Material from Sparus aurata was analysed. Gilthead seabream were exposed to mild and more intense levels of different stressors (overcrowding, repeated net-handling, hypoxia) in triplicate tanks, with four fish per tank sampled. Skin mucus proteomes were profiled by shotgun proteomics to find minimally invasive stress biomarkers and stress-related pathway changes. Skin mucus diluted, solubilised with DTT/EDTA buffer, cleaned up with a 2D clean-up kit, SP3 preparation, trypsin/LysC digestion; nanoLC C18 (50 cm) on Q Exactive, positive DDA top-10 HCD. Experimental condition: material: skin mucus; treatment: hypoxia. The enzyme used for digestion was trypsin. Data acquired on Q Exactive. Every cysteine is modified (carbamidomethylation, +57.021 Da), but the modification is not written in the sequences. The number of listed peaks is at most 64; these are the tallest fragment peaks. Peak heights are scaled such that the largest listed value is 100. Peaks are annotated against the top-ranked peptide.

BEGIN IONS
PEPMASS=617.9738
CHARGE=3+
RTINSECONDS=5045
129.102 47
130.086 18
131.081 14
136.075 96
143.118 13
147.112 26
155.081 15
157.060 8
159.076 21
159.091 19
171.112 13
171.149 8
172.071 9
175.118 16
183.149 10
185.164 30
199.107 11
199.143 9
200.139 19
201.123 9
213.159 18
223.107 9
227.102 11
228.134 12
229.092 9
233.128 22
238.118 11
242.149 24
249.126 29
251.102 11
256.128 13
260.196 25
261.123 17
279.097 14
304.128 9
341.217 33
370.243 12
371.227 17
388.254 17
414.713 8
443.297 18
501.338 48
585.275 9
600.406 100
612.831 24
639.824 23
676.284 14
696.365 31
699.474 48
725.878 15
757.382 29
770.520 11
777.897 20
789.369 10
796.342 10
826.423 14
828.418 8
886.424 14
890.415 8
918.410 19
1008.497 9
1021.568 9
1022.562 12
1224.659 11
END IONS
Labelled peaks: 147.11 -> y1 +K, 260.20 -> y2 +L, 388.25 -> y3 +Q, 501.34 -> y4 +L, 600.41 -> y5 +V, 699.47 -> y6 +V, 159.08 -> b2 +AS, 129.10 -> y1-18, 130.09 -> y1-17, 370.24 -> y3-18, 371.23 -> y3-17, 757.38 -> y15-17^2, 304.13 -> b3-18, 131.08 -> a2, 229.09 -> internal GGN, 341.22 -> internal VLQ, 136.08 -> Imm-Y
Peptide matches:
#1 ASYDTNDSGGNAVVLQLK (very likely, 90%)
PTMs: none
Molecular formula: C78H126N22O30
Calculated mass: 1850.9010 Da
Backbone bonds with an ion: 7 of 17
Measured neutral mass: 1850.900 Da